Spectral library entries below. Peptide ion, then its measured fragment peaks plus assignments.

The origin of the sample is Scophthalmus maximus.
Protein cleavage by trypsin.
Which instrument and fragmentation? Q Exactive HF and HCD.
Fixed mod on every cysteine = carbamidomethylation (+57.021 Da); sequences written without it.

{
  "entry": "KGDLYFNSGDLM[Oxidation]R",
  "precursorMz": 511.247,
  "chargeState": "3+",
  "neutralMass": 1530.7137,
  "peak_list": {"110.0713": 237,"120.0806": [999, "imm F"],"129.0656": 90,"129.1024": 427,"130.0863": 232,"131.0809": 95,"136.0758": [620, "imm Y"],"143.1175": 116,"147.1128": 448,"159.0763": 123,"159.0919": 261,"170.0609": 132,"175.1194": [279, "y1"],"183.1125": 92,"185.1644": 179,"187.1073": 137,"187.1446": 124,"201.1236": 205,"213.1594": 104,"225.9566": 105,"225.9787": 100,"237.1347": 229,"240.0985": 91,"243.1342": 90,"246.1814": 112,"260.1385": 225,"270.9375": 89,"274.1878": 179,"276.1000": 91,"283.1418": [108, "b3-H2O"],"287.1323": 85,"288.1341": 93,"351.1679": 89,"388.1192": 131,"397.2095": [89, "b4-NH3"],"414.2338": [131, "b4"],"435.2365": [115, "y3"],"461.2458": 248,"493.2477": 109,"501.7602": 201,"502.2513": 139,"503.2880": 131,"549.3051": [94, "a5"],"550.2742": [125, "y4"],"577.3010": [301, "b5"],"586.2916": 114,"607.2831": [183, "y5"],"630.3158": 101,"674.3566": 85,"685.3754": 131,"694.3177": [147, "y6"],"696.3871": 102,"698.3087": 112,"724.3730": [150, "b6"],"733.3608": 495,"744.3623": [112, "y7-CH4SO"],"784.4371": 139,"787.3984": 117,"791.3403": [91, "y7-NH3"],"807.3787": 87,"808.3667": [127, "y7"],"811.3835": 327,"839.4192": 99,"862.4883": 90}
}
Conf.: confident

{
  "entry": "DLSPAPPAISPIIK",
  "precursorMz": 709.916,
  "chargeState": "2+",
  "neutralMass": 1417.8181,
  "peak_list": {"110.0709": 51,"120.0806": 65,"129.1025": [61, "y1-H2O"],"130.0862": [23, "y1-NH3"],"133.0610": 27,"136.0754": 74,"141.1021": [50, "PA-CO internal"],"143.1185": 21,"147.1122": [58, "y1"],"159.0915": 30,"169.0971": [86, "PA internal"],"175.1195": 42,"185.0925": [42, "SP internal"],"185.1642": 67,"199.1810": [38, "II-CO internal"],"201.1234": [122, "a2"],"204.1353": 21,"213.1595": 46,"215.1391": 22,"227.1755": [23, "II internal"],"229.1183": [156, "b2"],"238.1197": [27, "SPA-H2O internal"],"244.0928": 46,"256.1295": [55, "SPA internal"],"278.1142": 33,"284.1974": 33,"298.1393": [22, "b3-H2O"],"301.1870": 96,"313.1140": 50,"316.1498": [72, "b3"],"328.1865": 22,"331.1257": 23,"371.2066": 21,"412.1856": 31,"413.1996": [30, "b4"],"419.7720": [42, "y8²⁺"],"468.2998": [999, "y9²⁺"],"470.3338": [31, "y4"],"498.2936": 49,"527.2856": 41,"552.3453": [55, "y11²⁺"],"557.3660": [29, "y5"],"595.8610": [41, "y12²⁺"],"611.3800": 24,"714.4112": 30,"771.3455": 44,"772.3597": 26,"789.4854": 30,"813.4812": 46,"838.5416": [143, "y8"],"874.4616": 35,"875.4707": 53,"876.4499": 27,"912.5584": 46,"935.5943": [438, "y9"],"987.5309": 58,"988.5515": 103,"1006.6353": [56, "y10"],"1011.6190": 25,"1085.5216": 26,"1086.5317": 27,"1103.6835": [152, "y11"],"1174.6530": 56,"1190.7156": [26, "y12"]}
}
Conf.: confident

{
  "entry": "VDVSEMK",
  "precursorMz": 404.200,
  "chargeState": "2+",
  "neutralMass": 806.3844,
  "peak_list": {"110.0713": 31,"120.0806": 283,"127.0867": 67,"129.1022": [194, "y1-H2O"],"130.0859": [61, "y1-NH3"],"131.0811": 49,"136.0756": 40,"143.1180": 52,"147.1127": [215, "y1"],"155.0814": 28,"159.0767": 32,"166.0502": 35,"169.0971": 164,"173.1286": 29,"175.1185": 74,"183.0761": 129,"187.1076": [327, "a2"],"191.1178": 193,"199.0715": [20, "SE-H2O internal"],"200.1031": 159,"201.1242": 27,"215.1024": [346, "b2"],"217.0813": [56, "SE internal"],"219.1125": 29,"233.1634": 44,"260.1418": [26, "y2-H2O"],"262.1390": 62,"278.1532": [293, "y2"],"284.1242": 30,"297.1545": [26, "y5²⁺"],"298.1408": [51, "VSE-H2O internal"],"316.1497": [72, "VSE internal"],"338.1836": 35,"347.1732": 26,"347.2274": 21,"349.1716": 171,"360.1898": 80,"368.7028": 23,"387.6868": 35,"389.1845": [54, "y3-H2O"],"407.1947": [51, "y3"],"413.1672": 80,"426.7204": 22,"431.1764": [64, "DVSE internal"],"462.2550": 84,"494.2275": [395, "y4"],"526.7789": 36,"532.3048": 20,"561.2850": 48,"570.2952": 45,"575.2863": [21, "y5-H2O"],"589.3293": 264,"593.2956": [607, "y5"],"606.3310": 20,"607.3232": 23,"609.3229": 386,"653.3282": 21,"690.3088": [57, "y6-H2O"],"693.3456": 30,"708.3226": [999, "y6"],"710.3456": 54,"720.3550": 126,"736.3951": 24,"737.3851": 25}
}
Conf.: confident

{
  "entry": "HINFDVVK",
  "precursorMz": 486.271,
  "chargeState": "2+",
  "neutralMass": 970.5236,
  "peak_list": {"110.0713": [999, "imm H"],"120.0806": [729, "imm F"],"128.1067": 120,"129.1023": [772, "y1-H2O"],"130.0862": [370, "y1-NH3"],"131.0814": 162,"132.0769": 194,"136.0758": 269,"143.1178": 200,"147.1128": [884, "y1"],"173.1286": 198,"175.1192": 318,"185.0917": 109,"193.0970": 143,"199.1811": 81,"201.1232": 114,"215.1391": 213,"221.1294": 101,"223.1555": [471, "a2"],"225.9604": 113,"226.0833": 234,"231.0974": 113,"242.1144": 98,"243.1077": 353,"243.1353": 185,"244.0935": 94,"246.1817": [161, "y2"],"247.1449": 190,"251.1511": [306, "b2"],"260.1245": 195,"260.1968": 255,"288.1185": 361,"345.2527": [79, "y3"],"379.6879": 213,"418.2413": 90,"469.2421": 159,"477.7621": [202, "p-NH3²⁺"],"509.2680": 80,"535.2375": 85,"546.2993": 197,"570.3368": 711,"589.2947": 116,"607.3540": [84, "y5"],"617.3367": 662,"627.2833": [285, "b5"],"627.4026": 113,"630.2870": 109,"651.3674": 111,"680.3519": 264,"683.4189": 387,"698.3127": 212,"713.3715": 80,"721.3889": [280, "y6"],"726.3525": [472, "b6"],"727.3745": 78,"728.4327": 165,"730.4207": 646,"731.4117": 119,"758.3893": 181,"788.4319": 168,"825.4264": [108, "b7"],"834.4696": [224, "y7"],"868.4620": 120,"916.4818": 118}
}
Conf.: confident

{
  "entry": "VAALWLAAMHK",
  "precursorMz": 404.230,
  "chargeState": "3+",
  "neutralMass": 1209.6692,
  "peak_list": {"110.0710": [182, "imm H"],"115.0868": [70, "AA-CO internal"],"120.0808": 999,"120.0917": 50,"129.1023": [43, "y1-H2O"],"130.0653": 92,"141.1026": 36,"143.0820": [74, "AA internal"],"143.1178": [268, "a2"],"147.1130": [91, "y1"],"157.1339": [233, "AL-CO internal"],"159.0915": [436, "imm W"],"166.0864": 203,"171.1134": [208, "b2"],"175.1200": 51,"185.1293": [132, "AL internal"],"187.0874": 50,"219.1490": 225,"225.9752": 42,"242.1503": [148, "b3"],"249.1237": 65,"251.1502": 52,"256.1664": [101, "AAL internal"],"266.1616": [103, "y2-H2O"],"269.1066": [51, "MH internal"],"272.1760": [126, "LW-CO internal"],"276.6674": 136,"279.1482": [43, "y5²⁺"],"284.1718": [191, "y2"],"290.6637": 154,"300.1705": [98, "LW internal"],"316.1776": 38,"322.1837": 36,"327.2400": [50, "a4"],"350.2072": 50,"355.2349": [64, "b4"],"371.2067": [84, "y10³⁺"],"373.2049": 204,"383.1895": 46,"384.2044": 269,"411.1810": [57, "AAMH internal"],"415.2147": [91, "y3"],"420.2160": [86, "y7-NH3²⁺"],"428.7312": [78, "y7²⁺"],"442.2467": [111, "AALW internal"],"485.2709": [58, "y8²⁺"],"486.2487": [215, "y4"],"497.2830": 189,"499.2681": 138,"524.2636": 45,"525.2528": 60,"541.3109": [77, "b5"],"556.3165": [53, "y10²⁺"],"557.2865": [523, "y5"],"563.2688": 77,"580.3273": 66,"598.3319": 134,"623.2773": 69,"644.3228": 149,"662.3365": 111,"670.3724": [378, "y6"],"694.3132": 76,"856.4485": [329, "y7"],"969.5287": [51, "y8"]}
}
Conf.: confident